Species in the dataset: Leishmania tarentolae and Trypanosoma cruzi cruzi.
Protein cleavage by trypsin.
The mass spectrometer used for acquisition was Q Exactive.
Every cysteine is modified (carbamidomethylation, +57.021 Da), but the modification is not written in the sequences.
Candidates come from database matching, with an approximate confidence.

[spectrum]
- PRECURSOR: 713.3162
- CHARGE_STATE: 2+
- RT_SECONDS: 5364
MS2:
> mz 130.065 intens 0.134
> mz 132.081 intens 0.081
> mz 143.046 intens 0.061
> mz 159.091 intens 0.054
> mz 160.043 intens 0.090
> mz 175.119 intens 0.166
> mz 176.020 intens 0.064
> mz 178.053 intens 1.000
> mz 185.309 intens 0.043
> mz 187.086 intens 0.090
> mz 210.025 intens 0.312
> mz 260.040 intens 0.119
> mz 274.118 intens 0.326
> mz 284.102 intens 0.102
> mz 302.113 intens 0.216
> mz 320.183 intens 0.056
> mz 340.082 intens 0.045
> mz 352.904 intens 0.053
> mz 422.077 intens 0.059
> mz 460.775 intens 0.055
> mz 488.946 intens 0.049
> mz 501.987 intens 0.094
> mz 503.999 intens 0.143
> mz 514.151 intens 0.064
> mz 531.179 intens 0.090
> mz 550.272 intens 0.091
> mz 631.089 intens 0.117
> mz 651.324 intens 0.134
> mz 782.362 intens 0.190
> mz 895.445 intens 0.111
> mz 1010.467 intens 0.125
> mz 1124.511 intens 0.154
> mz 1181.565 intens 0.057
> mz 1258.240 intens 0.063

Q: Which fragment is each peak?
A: y1 +R at 175.119 | y4 +CSK at 550.272 | y5 +T at 651.324 | y6 +M at 782.362 | y7 +L at 895.445 | y8 +D at 1010.467 | y9 +N at 1124.511 | b2 +DW at 302.113 | b4 +ND at 531.179 | b2-H2O at 284.102 | b4-NH3 at 514.151 | a2 at 274.118 | Imm-W at 159.091

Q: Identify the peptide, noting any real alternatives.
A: {"DWNDLMTCSKR": "99%"}

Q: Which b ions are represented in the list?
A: b2 and b4.